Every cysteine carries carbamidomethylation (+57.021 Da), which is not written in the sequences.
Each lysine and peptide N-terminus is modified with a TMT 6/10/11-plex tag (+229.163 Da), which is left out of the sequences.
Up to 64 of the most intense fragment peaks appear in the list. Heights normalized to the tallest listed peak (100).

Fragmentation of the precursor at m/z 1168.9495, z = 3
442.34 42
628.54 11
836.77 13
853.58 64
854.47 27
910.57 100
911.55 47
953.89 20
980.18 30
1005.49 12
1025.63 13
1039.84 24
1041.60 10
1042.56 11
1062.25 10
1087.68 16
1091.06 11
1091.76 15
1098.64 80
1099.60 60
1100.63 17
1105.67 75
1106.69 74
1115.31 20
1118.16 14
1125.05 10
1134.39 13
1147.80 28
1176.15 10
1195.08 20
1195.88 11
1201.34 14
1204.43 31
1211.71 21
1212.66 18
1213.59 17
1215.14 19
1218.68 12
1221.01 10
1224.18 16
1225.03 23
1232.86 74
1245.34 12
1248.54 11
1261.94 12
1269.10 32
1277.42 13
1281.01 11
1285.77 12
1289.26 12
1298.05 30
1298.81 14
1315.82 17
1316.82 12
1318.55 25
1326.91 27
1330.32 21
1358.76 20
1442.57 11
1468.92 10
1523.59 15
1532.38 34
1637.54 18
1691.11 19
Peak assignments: 910.57 is y9, 1098.64 is y11, 1105.67 is b9, 1232.86 is b22^2, 853.58 is y8, 1099.60 is y11+i, 911.55 is y9+i, 442.34 is y4, 1532.38 is b28^2, 1204.43 is b21^2, 980.18 is b17-H2O^2, 1147.80 is b20^2, 854.47 is y8+i, 1326.91 is b24^2, 1211.71 is y12, 953.89 is b16^2, 1691.11 is b14, 1637.54 is b30^2, 1212.66 is y12+i, 1315.82 is b11, 1087.68 is b9-H2O, 1523.59 is b28-H2O^2, 1316.82 is b11+i, 1289.26 is b23-H2O^2, 1285.77 is y25-H2O^2, 1091.06 is b19^2, 1041.60 is y10
Best match: STLITDGSTPIN[Deamidated]LFNTAFGLLGMGPEGQPLGR, 20% or STLITDGSTPINLFN[Deamidated]TAFGLLGMGPEGQPLGR, 15%
These differ only in where the modification sits.
Precursor neutral mass: 3503.827 Da

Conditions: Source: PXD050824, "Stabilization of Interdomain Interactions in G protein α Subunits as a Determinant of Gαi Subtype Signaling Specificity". The biological material was derived from Homo sapiens. Enzyme used for proteolysis: trypsin. Instrument used: Orbitrap Fusion. Fragmentation used: CID. Low-resolution MS/MS; allow 0.5 m/z on fragment masses.